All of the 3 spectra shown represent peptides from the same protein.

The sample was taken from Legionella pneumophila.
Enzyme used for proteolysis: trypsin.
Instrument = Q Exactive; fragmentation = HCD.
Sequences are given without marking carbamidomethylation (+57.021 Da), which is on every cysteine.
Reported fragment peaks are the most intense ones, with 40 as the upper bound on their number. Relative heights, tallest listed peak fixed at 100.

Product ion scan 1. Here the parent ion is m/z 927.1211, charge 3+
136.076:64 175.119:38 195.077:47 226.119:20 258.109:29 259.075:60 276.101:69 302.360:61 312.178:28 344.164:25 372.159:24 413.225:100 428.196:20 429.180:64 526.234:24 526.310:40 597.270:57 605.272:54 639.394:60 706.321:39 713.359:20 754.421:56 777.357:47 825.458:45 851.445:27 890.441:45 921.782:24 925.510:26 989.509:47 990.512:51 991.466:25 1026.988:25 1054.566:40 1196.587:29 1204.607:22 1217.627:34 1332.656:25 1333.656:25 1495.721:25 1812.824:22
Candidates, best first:
  QM(+15.99)IGPALAAVNSDYDYQTADLITHR	99%
Fragment annotation: 175.119: y(1) | 312.178: y(2) | 413.225: y(3) | 526.310: y(4) | 639.394: y(5) | 754.421: y(6) | 825.458: y(7) | 1054.566: y(9) | 1217.627: y(10) | 1332.656: y(11) | 1495.721: y(12) | 991.466: y(17)++ | 1026.988: y(18)++ | 276.101: b(2) | 259.075: b(2)-NH3 | 372.159: b(3)-NH3 | 428.196: b(4)-H2O | 429.180: b(4)-NH3 | 526.234: b(5)-NH3 | 597.270: b(6)-NH3 | 851.445: b(9)-H2O | 226.119: internal GPA | 136.076: immonium Y | 1333.656: y(11) M+1

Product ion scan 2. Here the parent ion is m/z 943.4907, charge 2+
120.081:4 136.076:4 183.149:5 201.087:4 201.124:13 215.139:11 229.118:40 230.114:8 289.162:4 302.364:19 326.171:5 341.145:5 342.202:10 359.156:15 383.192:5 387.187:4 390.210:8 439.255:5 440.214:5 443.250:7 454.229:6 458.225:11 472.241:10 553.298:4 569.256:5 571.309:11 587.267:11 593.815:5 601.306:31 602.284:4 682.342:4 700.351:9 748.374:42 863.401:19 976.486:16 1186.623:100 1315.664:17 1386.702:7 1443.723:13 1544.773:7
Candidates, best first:
  VEITGAQ(+0.98)PILDFPNTGGR	99%
Fragment annotation: 289.162: y(3) | 390.210: y(4) | 601.306: y(6) | 748.374: y(7) | 863.401: y(8) | 976.486: y(9) | 1186.623: y(11) | 593.815: y(11)++ | 1315.664: y(12) | 1386.702: y(13) | 1443.723: y(14) | 1544.773: y(15) | 229.118: b(2) | 342.202: b(3) | 443.250: b(4) | 571.309: b(6) | 700.351: b(7) | 553.298: b(6)-H2O | 682.342: b(7)-H2O | 201.124: a(2) | 201.087: internal AQ(+0.98) | 215.139: internal IT | 230.114: internal TGA | 359.156: internal TGAQ(+0.98) | 439.255: internal PILD | 120.081: immonium F

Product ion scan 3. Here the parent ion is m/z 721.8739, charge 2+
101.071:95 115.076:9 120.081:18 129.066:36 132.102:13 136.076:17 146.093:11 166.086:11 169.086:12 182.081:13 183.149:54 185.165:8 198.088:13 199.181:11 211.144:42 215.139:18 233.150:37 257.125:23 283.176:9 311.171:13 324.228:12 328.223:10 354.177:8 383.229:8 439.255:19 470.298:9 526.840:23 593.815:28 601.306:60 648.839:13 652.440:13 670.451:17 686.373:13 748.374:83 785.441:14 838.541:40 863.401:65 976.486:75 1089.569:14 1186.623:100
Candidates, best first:
  GAQPILDFPNTGGR	99%
Fragment annotation: 601.306: y(6) | 748.374: y(7) | 863.401: y(8) | 976.486: y(9) | 1089.569: y(10) | 1186.623: y(11) | 593.815: y(11)++ | 129.066: b(2) | 257.125: b(3) | 354.177: b(4) | 648.839: y(12)-H2O++ | 101.071: a(2) | 183.149: internal PI-CO | 211.144: internal PI | 324.228: internal PIL | 439.255: internal PILD | 120.081: immonium F

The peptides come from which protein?
Lpg1974 family pore-forming outer membrane protein (O6C86_10850, A0AAP3HGA8).

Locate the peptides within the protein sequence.
QMIGPALAAVNSDYDYQTADLITHR (132-156), VEITGAQPILDFPNTGGR (256-273), GAQPILDFPNTGGR (260-273).

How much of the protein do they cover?
Covered residues: 43/356 (12%).